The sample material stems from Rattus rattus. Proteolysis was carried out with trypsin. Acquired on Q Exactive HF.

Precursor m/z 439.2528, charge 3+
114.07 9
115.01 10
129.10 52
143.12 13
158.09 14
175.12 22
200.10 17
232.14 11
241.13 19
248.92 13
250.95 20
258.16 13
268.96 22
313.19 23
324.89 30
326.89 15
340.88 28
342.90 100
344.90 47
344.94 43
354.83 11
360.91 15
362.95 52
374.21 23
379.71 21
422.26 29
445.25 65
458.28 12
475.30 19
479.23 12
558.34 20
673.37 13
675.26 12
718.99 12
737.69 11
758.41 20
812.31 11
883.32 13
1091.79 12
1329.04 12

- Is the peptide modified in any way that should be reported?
  None.

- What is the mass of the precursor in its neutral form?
  1314.737 Da, i.e. (m/z − 1.00728) × 3.

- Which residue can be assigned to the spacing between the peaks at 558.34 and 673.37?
  The residue mass of aspartate (D) is 115.03, which matches the gap of 115.03.

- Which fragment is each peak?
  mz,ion
175.12,y1
374.21,y3
445.25,y4
558.34,y5
673.37,y6
258.16,b2
458.28,b4
758.41,b7
379.71,b7++
158.09,y1-NH3
241.13,b2-NH3
313.19,b6-H2O++

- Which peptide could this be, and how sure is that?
  TRLSKGDIAQAR
Estimated probability: 99%

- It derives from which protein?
  Metalloendopeptidase (Tll1, D3Z8U5, Rattus norvegicus), residues 330 to 341; the same sequence is also encoded elsewhere (other genes: 2).

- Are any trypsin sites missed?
  2 missed, following R2 and K5.